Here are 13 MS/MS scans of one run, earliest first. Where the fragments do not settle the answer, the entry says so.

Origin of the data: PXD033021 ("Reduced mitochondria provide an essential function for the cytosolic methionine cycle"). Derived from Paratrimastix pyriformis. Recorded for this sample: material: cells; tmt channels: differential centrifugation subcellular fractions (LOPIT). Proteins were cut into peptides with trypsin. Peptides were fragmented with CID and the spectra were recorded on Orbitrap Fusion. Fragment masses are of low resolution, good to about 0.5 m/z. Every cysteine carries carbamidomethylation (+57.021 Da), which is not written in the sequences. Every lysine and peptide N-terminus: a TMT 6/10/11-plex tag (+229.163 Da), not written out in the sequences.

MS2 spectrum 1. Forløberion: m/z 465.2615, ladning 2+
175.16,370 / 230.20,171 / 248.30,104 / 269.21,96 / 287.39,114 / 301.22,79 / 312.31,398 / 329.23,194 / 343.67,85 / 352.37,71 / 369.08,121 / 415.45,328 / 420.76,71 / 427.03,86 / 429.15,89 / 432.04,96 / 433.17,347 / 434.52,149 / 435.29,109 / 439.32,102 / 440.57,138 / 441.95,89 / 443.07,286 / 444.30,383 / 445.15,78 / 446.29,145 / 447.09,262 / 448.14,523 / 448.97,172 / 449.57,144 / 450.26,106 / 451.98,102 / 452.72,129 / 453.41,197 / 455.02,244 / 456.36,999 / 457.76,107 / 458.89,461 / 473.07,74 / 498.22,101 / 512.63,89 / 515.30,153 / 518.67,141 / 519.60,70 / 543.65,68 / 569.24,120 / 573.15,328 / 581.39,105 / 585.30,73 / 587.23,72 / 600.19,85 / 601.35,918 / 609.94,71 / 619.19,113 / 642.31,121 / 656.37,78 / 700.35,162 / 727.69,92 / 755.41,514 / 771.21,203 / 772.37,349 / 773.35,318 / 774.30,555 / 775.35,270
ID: no peptide assigned
Measured neutral mass: 928.508 Da

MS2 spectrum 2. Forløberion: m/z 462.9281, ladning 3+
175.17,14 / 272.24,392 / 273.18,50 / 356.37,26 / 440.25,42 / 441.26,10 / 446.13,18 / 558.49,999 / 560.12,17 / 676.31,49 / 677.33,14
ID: no confident match
Measured neutral mass: 1385.762 Da

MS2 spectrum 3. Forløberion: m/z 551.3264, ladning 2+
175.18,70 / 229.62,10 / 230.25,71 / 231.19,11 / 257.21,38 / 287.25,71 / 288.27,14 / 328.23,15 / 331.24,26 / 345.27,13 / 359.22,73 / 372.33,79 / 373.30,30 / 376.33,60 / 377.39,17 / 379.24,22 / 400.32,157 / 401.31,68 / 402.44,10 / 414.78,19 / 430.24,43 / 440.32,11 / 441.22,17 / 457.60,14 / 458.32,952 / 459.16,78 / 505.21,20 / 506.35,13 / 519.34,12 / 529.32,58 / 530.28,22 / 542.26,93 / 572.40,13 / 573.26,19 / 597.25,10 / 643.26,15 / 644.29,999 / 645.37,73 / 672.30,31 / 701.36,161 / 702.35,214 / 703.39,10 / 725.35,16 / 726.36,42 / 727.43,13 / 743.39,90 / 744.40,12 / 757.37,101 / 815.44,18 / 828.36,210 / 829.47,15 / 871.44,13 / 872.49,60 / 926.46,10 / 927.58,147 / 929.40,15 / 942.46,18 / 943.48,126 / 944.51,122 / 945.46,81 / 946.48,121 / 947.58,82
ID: EAVDLAVR
Confidence in the match: strong
Next best: none in contention
Elemental formula: C45[13C]4H85N12[15N]O15; Error: -0.9 ppm; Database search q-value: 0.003; Organism: Paratrimastix pyriformis; Measured neutral mass: 1100.638 Da
Fragment matches: 644.29 -> b4+, 458.32 -> y4+, 828.36 -> b6+, 927.58 -> b7+, 757.37 -> b5+, 542.26 -> p-H2O++, 743.39 -> y7+, 372.33 -> y7++, 459.16 -> y4+ isotope, 359.22 -> b1+, 645.37 -> b4+ isotope, 287.25 -> y5++, 175.18 -> y1+, 529.32 -> b3+, 430.24 -> b2+, 726.36 -> y7-NH3+, 257.21 -> y2-NH3+, 672.30 -> y6+, 331.24 -> a1+, 530.28 -> b3+ isotope, 829.47 -> b6+ isotope, 727.43 -> y7-NH3+ isotope, 744.40 -> y7+ isotope

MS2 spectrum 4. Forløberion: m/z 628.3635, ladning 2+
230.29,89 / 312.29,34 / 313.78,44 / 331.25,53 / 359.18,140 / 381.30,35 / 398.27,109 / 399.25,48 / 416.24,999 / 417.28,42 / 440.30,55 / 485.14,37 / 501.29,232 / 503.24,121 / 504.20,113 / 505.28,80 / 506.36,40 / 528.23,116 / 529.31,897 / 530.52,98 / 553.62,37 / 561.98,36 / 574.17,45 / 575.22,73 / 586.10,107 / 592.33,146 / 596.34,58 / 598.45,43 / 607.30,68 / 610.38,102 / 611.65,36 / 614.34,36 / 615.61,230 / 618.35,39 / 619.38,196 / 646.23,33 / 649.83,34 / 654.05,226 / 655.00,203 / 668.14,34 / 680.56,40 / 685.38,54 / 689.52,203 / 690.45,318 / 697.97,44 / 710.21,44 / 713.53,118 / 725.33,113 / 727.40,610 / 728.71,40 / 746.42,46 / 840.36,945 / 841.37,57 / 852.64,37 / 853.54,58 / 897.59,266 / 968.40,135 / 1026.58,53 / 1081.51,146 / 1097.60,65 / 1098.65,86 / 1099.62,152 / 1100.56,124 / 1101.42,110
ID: EGIPVDQIR
Confidence in the match: strong
Next best: none in contention
Elemental formula: C52[13C]4H95N14[15N]O17; Error: -0.8 ppm; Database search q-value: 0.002; Organism: Paratrimastix pyriformis; Measured neutral mass: 1254.712 Da
Fragment matches: 416.24 -> y3+ or b2+, 840.36 -> y7+ or b6+, 529.31 -> b3+, 727.40 -> y6+, 897.59 -> y8+, 501.29 -> a3+, 619.38 -> p-H2O++, 1081.51 -> b8+, 359.18 -> b1+, 968.40 -> b7+, 725.33 -> b5+, 398.27 -> b2-H2O+ or y3-H2O+, 331.25 -> a1+, 598.45 -> a4+

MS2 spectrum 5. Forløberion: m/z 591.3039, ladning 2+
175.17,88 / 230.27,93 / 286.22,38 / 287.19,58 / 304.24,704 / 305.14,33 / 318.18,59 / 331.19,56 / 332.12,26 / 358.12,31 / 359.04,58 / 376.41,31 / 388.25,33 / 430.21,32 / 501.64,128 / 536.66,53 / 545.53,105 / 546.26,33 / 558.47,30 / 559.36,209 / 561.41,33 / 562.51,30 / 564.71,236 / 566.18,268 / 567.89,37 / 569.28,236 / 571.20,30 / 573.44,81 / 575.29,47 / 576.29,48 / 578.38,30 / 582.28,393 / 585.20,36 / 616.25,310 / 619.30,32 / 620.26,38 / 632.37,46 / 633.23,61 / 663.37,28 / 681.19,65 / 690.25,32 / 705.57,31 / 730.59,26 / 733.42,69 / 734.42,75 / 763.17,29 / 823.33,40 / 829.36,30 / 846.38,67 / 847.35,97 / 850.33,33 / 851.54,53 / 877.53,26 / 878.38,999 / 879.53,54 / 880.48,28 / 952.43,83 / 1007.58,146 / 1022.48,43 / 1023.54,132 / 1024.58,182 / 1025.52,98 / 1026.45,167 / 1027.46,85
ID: SLADFDER
Confidence in the match: strong
Next best: none in contention
Elemental formula: C48[13C]4H81N12[15N]O18; Error: +0.5 ppm; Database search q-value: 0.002; Organism: Paratrimastix pyriformis; Measured neutral mass: 1180.593 Da
Fragment matches: 878.38 -> b6+, 304.24 -> y2+, 582.28 -> p-H2O++, 616.25 -> b4+, 566.18 -> y4+, 1007.58 -> b7+, 847.35 -> y7-H2O+, 175.17 -> y1+, 734.42 -> y6-H2O+, 681.19 -> y5+, 287.19 -> y2-NH3+, 879.53 -> b6+ isotope, 286.22 -> y2-H2O+, 430.21 -> b2+, 663.37 -> y5-H2O+

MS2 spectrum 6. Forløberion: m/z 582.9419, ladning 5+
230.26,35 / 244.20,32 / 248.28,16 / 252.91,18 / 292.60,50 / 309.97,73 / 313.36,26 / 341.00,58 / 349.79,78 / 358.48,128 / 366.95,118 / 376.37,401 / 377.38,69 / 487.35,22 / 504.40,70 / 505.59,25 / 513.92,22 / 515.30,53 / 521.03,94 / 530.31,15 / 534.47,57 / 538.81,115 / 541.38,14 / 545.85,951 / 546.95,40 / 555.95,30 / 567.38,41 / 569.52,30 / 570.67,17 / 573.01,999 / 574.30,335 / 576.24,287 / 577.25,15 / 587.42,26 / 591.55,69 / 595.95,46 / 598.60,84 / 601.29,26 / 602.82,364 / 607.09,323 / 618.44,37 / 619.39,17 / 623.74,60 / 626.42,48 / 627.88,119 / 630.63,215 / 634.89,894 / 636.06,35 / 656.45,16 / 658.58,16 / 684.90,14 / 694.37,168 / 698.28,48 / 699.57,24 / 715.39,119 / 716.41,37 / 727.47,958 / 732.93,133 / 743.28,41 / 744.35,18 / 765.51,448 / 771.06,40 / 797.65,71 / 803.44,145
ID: no confident match
Measured neutral mass: 2909.673 Da

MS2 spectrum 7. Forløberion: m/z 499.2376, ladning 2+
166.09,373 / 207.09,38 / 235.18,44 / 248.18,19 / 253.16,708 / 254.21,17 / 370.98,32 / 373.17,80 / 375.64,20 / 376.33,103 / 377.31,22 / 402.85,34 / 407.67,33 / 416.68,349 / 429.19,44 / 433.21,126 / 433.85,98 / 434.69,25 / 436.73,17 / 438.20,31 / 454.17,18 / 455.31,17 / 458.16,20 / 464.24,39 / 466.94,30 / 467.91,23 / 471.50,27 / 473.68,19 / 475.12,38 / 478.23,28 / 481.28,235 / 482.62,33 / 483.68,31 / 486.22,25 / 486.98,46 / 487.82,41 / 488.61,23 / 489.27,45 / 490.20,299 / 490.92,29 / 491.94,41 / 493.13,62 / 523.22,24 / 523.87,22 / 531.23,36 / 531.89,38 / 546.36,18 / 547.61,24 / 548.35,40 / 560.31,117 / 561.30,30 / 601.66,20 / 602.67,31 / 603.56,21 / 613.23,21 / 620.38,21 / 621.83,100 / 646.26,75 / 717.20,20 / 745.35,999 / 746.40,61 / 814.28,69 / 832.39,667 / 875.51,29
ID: DGEDVSF
Confidence in the match: very weak
Next best: none in contention
Measured neutral mass: 996.461 Da
Fragment matches: 745.35 -> b5+, 253.16 -> y2+, 832.39 -> b6+, 166.09 -> y1+, 490.20 -> p-H2O++, 646.26 -> b4+, 814.28 -> b6-H2O+, 746.40 -> b5+ isotope, 235.18 -> y2-H2O+, 531.23 -> b3+

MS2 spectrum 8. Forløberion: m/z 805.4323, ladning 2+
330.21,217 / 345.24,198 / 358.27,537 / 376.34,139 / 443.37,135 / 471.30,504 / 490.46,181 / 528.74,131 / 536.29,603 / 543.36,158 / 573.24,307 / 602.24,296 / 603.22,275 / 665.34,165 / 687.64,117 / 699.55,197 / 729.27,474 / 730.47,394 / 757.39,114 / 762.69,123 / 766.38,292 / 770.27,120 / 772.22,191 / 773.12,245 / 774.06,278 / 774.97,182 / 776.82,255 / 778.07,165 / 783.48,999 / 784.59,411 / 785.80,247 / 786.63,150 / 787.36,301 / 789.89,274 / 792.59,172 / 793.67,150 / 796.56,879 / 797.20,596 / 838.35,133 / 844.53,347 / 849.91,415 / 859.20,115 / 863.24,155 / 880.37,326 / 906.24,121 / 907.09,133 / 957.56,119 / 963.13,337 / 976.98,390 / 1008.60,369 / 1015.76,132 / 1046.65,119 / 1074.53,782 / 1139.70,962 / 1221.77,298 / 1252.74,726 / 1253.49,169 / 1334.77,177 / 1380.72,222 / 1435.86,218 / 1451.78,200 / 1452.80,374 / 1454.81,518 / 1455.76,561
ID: no peptide assigned
Measured neutral mass: 1608.850 Da

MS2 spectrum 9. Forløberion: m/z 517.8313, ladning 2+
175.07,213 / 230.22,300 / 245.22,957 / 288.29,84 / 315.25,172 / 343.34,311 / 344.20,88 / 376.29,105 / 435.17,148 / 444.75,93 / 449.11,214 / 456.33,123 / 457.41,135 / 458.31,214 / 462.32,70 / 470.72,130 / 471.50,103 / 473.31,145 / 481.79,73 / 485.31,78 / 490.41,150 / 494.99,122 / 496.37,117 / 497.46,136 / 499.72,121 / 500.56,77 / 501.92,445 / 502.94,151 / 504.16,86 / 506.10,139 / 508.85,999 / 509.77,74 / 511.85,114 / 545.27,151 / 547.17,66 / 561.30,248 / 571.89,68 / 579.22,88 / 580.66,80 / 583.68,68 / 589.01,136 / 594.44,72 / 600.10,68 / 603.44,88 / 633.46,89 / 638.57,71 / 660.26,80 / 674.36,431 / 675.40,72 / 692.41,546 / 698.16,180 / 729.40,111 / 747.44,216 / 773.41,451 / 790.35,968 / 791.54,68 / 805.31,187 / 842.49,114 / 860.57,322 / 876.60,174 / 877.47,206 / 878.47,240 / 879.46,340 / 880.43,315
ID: LLFGSLR
Confidence in the match: strong
Next best: none in contention
Elemental formula: C46[13C]4H84N11[15N]O11; Error: -0.6 ppm; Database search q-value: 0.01; Organism: Paratrimastix pyriformis; Measured neutral mass: 1033.648 Da
Fragment matches: 508.85 -> p-H2O++, 692.41 -> y6+, 860.57 -> b6+, 343.34 -> b1+, 561.30 -> y5-H2O+, 747.44 -> b5+, 175.07 -> y1+, 315.25 -> a1+, 456.33 -> b2+, 842.49 -> b6-H2O+, 729.40 -> b5-H2O+, 603.44 -> b3+, 579.22 -> y5+, 288.29 -> y2+

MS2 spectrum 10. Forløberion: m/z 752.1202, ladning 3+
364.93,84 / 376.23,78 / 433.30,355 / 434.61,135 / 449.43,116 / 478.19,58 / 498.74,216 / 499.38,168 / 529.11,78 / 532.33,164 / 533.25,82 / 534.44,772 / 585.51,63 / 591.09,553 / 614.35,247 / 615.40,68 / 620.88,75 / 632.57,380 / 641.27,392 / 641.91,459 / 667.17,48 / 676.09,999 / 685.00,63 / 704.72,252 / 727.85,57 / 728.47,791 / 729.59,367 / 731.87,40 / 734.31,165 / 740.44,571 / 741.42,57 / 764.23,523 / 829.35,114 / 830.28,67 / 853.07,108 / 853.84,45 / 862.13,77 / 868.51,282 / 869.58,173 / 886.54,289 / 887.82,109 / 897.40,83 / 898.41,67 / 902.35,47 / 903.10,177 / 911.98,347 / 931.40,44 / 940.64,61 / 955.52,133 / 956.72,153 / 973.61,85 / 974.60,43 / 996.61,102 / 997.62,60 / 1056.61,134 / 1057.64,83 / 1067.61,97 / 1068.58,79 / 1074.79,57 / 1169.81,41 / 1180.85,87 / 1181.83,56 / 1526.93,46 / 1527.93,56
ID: not identified
Measured neutral mass: 2253.339 Da

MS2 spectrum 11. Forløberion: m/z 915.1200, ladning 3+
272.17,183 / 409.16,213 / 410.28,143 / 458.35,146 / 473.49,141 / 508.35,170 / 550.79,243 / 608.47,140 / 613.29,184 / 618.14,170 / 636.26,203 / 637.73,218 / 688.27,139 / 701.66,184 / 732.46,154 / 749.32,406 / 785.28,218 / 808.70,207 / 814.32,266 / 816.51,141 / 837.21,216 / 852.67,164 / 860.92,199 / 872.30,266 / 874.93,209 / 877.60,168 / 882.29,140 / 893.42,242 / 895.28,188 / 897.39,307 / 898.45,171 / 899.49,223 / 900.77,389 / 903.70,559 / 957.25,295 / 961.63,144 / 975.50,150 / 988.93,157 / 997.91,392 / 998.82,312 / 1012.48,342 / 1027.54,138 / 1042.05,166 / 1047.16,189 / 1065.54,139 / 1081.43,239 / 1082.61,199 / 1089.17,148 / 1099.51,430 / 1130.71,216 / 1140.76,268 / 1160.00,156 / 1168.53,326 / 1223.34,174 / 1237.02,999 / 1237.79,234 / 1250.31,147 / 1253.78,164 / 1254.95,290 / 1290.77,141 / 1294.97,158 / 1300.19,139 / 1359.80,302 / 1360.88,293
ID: LDYYDLSMEMLNNYLQVHPR
Confidence in the match: very strong
Next best: none in contention
Elemental formula: C120[13C]4H188N29[15N]O36S2; Error: +1.2 ppm; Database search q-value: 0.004; Organism: Paratrimastix pyriformis; Measured neutral mass: 2742.338 Da
Fragment matches: 1237.02 -> b18++, 1099.51 -> b7+, 749.32 -> y6+, 997.91 -> b14++, 1012.48 -> b6+, 1168.53 -> b17++, 1359.80 -> b9+, 1360.88 -> b9+ isotope, 1140.76 -> y9+, 899.49 -> b5+, 409.16 -> y3+, 636.26 -> y5+, 272.17 -> y2+, 508.35 -> y4+, 1253.78 -> y10+, 988.93 -> b14-H2O++, 732.46 -> y6-NH3+, 458.35 -> b2+

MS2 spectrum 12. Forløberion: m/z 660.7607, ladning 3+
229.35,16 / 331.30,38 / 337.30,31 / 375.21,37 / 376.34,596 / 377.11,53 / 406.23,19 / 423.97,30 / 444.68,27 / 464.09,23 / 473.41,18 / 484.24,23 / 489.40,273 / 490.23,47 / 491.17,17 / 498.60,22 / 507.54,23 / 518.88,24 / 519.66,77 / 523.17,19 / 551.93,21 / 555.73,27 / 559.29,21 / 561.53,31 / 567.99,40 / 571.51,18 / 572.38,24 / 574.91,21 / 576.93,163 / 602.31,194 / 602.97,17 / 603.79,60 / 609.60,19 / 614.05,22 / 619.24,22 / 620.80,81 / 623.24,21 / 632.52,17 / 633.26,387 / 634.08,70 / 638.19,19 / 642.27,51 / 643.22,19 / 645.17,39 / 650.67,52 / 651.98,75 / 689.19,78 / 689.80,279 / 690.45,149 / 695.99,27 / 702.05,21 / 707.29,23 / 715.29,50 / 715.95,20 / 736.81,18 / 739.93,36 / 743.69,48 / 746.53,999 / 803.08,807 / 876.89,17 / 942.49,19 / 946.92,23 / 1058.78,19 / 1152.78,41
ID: EWALPIVGGLIILK
Confidence in the match: strong
Next best: none in contention
Elemental formula: C91[13C]8H164N18[15N]2O21; Error: +0.7 ppm; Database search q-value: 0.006; Measured neutral mass: 1979.260 Da
Fragment matches: 746.53 -> b12++, 803.08 -> b13++, 376.34 -> y1+, 633.26 -> b10++, 689.80 -> b11++, 489.40 -> y2+, 602.31 -> y3+, 576.93 -> b9++, 490.23 -> y2+ isotope, 1152.78 -> b9+, 331.30 -> a1+

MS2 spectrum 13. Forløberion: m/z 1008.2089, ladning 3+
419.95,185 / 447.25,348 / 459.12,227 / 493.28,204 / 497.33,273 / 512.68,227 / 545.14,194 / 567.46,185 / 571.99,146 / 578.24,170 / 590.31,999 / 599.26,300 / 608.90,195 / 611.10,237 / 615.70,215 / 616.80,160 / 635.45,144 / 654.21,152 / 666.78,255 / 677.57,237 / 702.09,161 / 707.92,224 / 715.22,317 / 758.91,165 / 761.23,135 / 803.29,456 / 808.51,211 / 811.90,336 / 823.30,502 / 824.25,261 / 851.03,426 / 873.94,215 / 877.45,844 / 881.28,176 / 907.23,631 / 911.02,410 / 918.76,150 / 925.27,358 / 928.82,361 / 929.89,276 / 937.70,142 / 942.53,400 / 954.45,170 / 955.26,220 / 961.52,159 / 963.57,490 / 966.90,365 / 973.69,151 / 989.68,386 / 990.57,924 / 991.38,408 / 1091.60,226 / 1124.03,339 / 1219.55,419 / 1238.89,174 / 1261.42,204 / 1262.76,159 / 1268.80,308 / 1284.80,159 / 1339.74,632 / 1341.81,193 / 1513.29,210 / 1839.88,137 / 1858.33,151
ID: none found
Measured neutral mass: 3021.605 Da